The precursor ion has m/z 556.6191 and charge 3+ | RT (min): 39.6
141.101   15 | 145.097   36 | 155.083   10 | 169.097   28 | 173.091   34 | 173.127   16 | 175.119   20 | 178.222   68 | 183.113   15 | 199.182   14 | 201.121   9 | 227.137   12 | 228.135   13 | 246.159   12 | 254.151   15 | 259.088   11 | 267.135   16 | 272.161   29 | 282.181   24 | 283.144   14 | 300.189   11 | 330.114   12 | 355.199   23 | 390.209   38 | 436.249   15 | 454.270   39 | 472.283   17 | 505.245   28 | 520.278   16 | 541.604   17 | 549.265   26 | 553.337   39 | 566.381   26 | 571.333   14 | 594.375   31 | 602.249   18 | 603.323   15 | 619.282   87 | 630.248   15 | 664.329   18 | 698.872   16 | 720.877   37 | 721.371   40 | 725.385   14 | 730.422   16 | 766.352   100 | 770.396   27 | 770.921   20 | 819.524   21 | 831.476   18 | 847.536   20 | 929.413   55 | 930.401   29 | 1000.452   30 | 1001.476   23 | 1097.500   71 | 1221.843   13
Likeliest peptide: TAVVTVPAYFNDSQR (firm, 99%)
Theoretical neutral mass: 1666.8315 Da; Precursor mass error: +2.4 ppm; Neutral mass: 1666.835 Da; Order taken from the database: T1-A2, V4-T5, S13-Q14
Ion assignments:
145.097: a2
155.083: b2-H2O
169.097: int(PA)
173.091: b2
175.119: y1
254.151: b3-H2O
272.161: b3
390.209: y3
454.270: b5-H2O
472.283: b5
505.245: y4
549.265: y9(2+)
553.337: b6-H2O
602.249: y5-NH3
619.282: y5
766.352: y6
929.413: y7
1000.452: y8
1097.500: y9

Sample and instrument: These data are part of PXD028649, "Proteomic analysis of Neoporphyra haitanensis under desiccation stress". Sample organism: Pyropia haitanensis. The study asks how the intertidal red alga Neoporphyra haitanensis responds at the protein level to desiccation and rehydration cycling. Thalli were air-dried to set relative water contents and then rehydrated. These runs compare fully hydrated thalli with thalli dried to 5% relative water content, using label-free proteomics. Recorded for this sample: material: thalli; treatment: desiccation to 5% relative water content. Digestion protease: trypsin. Spectra were recorded on Orbitrap Fusion Lumos using HCD fragmentation.